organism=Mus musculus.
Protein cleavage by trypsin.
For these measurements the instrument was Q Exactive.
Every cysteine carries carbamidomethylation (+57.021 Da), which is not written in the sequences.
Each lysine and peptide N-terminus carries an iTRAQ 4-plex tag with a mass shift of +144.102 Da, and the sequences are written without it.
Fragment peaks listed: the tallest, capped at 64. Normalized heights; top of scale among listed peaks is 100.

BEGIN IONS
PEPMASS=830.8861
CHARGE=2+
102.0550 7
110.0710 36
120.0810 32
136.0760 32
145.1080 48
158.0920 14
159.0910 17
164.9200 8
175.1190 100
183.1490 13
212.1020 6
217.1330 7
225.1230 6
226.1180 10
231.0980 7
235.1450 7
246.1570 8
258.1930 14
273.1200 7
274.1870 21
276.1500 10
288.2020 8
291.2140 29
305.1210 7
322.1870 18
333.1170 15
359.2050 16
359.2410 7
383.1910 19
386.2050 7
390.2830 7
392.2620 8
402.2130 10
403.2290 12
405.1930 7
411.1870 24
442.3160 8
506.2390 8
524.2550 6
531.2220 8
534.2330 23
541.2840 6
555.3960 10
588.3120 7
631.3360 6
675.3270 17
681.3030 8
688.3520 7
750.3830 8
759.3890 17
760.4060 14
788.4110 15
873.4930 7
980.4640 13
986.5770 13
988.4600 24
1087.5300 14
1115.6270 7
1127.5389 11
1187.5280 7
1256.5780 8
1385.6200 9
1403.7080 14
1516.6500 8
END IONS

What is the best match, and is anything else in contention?
  MEEFTEFAELDR, 0.99

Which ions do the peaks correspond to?
y1 175.1190, tag ion 145.1080, imm. F 120.0810, b3 534.2330, y1-NH3 158.0920, y8 980.4640, y3 403.2290, y9 1127.5389, b1 276.1500, y11 1385.6200, b4 681.3030, a3 506.2390, y6 750.3830, y10 1256.5780, b2 405.1930, y3-NH3 386.2050, y2-NH3 273.1200, imm. E 102.0550